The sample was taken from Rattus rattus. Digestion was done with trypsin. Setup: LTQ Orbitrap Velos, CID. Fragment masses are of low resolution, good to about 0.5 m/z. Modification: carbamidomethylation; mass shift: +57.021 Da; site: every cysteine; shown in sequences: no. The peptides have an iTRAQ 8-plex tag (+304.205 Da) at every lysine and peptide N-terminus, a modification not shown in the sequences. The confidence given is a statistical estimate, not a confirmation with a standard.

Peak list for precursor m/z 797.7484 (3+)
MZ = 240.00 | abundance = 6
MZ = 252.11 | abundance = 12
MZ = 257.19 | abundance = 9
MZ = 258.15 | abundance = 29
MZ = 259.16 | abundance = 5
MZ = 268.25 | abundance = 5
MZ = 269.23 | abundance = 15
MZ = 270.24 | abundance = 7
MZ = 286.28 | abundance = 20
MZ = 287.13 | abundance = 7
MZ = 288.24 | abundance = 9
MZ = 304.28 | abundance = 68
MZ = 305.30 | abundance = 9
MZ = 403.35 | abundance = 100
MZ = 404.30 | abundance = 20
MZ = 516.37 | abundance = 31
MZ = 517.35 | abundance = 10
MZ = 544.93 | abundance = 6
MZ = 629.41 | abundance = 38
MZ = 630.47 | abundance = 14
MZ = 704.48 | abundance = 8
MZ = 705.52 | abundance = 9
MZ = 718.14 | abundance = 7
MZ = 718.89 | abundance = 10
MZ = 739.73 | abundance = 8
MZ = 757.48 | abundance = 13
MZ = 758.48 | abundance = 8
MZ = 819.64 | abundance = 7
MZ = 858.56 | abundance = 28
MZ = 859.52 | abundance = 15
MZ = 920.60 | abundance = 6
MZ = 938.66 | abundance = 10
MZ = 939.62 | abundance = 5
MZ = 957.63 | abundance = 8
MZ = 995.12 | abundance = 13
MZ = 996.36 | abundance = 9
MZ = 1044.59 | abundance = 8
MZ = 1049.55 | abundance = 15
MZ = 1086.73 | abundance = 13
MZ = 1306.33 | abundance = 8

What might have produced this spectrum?
EQAADTEGAQEVTQLLVER, probability 99%

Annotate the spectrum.
286.28 is y2-H2O; 304.28 is y2; 403.35 is y3; 404.30 is y3 M+1; 516.37 is y4; 517.35 is y4 M+1; 629.41 is y5; 630.47 is y5 M+1; 704.48 is b4; 718.14 is b11++; 757.48 is y6; 758.48 is y6 M+1; 819.64 is b5; 858.56 is y7; 859.52 is y7 M+1; 920.60 is b6; 938.66 is b15++; 957.63 is y8; 995.12 is b16++; 1044.59 is b17++; 1049.55 is b7; 1086.73 is y9

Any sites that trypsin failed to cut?
Count: 0.

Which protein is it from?
AP-3 complex subunit delta-1 (Ap3d1, F7F0K5, Rattus norvegicus), residues 538 to 556.

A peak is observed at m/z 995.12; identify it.
m/z 995.12 is assigned as b16++, that is, the first 16 residues (EQAADTEGAQEVTQLL), charge 2+.